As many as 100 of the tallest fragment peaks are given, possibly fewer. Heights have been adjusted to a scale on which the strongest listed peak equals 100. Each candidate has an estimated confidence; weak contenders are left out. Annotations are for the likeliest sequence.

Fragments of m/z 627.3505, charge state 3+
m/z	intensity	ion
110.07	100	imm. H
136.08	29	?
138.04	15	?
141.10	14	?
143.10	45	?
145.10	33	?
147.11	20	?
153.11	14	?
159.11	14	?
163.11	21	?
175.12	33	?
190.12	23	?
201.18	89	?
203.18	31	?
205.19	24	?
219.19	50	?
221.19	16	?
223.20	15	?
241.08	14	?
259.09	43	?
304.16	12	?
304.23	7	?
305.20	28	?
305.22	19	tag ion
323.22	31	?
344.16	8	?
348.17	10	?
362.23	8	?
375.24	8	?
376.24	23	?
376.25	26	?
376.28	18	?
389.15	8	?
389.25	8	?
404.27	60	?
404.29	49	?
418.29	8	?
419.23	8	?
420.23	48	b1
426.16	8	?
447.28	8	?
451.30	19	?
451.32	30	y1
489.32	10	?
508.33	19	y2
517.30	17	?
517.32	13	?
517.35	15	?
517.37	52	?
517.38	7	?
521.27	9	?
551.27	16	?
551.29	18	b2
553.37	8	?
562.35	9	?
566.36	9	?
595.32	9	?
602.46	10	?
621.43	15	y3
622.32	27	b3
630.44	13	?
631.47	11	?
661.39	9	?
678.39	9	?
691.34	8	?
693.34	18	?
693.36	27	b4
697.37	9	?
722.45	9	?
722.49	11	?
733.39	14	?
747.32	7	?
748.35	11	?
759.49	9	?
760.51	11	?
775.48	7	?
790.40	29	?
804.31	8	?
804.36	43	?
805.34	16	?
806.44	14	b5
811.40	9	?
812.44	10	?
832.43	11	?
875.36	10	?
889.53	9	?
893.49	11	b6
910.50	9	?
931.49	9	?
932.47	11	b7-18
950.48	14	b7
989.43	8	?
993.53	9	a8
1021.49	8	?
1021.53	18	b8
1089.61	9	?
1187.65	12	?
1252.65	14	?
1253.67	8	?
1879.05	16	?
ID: [iTRAQ8plex]-DMAALSGAHTIGK[iTRAQ8plex]
Match probability: 0.99
Calculated mass: 1879.0447 Da
Precursor error: -8.0 ppm
Share of listed intensity explained: 21%
Order not fixed by the main ion series: H9-T10

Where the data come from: Species: Arachis hypogaea. Conditions of this sample: run type: fraction series; material: shell; extract: high-pH reversed-phase peptide fraction; itraq channels: mixed treatment conditions. Digestion was done with trypsin. Which instrument? TripleTOF 5600.